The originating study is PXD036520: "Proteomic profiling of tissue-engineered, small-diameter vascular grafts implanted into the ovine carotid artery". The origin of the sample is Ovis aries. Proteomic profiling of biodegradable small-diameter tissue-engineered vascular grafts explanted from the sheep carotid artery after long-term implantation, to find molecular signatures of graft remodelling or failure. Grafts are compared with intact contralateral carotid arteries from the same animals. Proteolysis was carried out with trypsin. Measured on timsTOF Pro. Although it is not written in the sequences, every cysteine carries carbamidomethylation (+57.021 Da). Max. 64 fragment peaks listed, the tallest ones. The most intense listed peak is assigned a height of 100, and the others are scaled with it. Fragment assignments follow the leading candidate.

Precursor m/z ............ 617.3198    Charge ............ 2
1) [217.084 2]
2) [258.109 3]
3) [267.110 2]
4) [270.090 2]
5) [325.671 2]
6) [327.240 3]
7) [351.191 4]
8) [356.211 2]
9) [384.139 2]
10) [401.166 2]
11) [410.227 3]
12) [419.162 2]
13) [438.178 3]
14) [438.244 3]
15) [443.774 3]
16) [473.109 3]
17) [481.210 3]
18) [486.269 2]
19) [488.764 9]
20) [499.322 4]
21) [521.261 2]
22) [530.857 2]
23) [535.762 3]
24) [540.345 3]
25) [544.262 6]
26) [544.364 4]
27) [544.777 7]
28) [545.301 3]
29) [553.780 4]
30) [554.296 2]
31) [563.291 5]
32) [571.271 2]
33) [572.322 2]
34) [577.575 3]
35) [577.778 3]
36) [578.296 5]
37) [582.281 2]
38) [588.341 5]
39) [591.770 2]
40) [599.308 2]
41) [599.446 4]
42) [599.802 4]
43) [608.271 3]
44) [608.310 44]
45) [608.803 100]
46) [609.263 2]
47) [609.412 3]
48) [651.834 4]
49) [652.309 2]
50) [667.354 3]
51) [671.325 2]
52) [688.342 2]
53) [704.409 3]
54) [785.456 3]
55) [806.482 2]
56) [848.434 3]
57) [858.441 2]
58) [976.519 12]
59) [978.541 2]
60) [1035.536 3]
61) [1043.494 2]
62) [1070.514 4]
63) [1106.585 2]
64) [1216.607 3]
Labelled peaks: 438.24 -> y7++, 976.52 -> y8 +T, 488.76 -> y8++, 258.11 -> b2 +QE, 544.26 -> b9++, 419.16 -> y3-NH3, 688.34 -> y5-NH3, 858.44 -> y7-NH3, 544.78 -> y9-NH3++, 667.35 -> b6-H2O, 608.31 -> parent-H2O++, 608.80 -> parent-NH3++
Peptide call: QETGLRLCEK
Confidence: 85%
Calculated monoisotopic mass: 1232.6183 Da; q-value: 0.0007; Order not fixed by the main ion series: Q1-E2, G4-E9